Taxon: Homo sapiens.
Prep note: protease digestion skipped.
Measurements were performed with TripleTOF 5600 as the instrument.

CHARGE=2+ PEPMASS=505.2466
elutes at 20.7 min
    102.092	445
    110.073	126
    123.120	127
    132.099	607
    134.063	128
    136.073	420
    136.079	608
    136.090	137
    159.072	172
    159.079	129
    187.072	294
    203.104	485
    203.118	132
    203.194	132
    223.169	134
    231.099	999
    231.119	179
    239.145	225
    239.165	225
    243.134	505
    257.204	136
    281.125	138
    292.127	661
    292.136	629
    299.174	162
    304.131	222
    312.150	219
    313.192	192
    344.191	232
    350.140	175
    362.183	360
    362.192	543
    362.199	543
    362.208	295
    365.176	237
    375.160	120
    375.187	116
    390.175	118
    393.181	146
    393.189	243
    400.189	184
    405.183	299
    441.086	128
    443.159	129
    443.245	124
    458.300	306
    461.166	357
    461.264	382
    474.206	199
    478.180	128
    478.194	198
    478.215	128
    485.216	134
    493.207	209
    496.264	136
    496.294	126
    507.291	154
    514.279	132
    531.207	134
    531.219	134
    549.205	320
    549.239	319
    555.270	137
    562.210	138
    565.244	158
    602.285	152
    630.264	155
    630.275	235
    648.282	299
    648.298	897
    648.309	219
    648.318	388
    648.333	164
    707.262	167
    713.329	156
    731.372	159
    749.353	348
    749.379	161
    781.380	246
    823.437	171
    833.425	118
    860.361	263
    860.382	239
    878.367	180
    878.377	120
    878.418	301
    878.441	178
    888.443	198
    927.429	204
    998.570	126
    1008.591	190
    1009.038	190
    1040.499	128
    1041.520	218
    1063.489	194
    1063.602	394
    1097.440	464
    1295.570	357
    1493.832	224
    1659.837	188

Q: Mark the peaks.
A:
132.099: y1
136.073: Imm-Y
159.079: a2
187.072: b2
243.134: y2-H2O
299.174: internal-QAV
344.191: y3-H2O
350.140: b3
362.192: y3
443.245: y4-H2O
461.166: b4-NH3
461.264: y4
478.194: b4
514.279: y5-H2O
531.219: b5-H2O
549.239: b5
630.275: b6-H2O
648.298: b6
749.353: b7
823.437: y7
860.382: b8-H2O
878.377: b8

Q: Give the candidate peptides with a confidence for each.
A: GEYQAVTEL, 0.99

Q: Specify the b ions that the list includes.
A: b2, b3, b4, b5, b6, b7 and b8.

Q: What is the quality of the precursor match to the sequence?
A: m/z calculated: 505.2455. Resulting error: +2.2 ppm.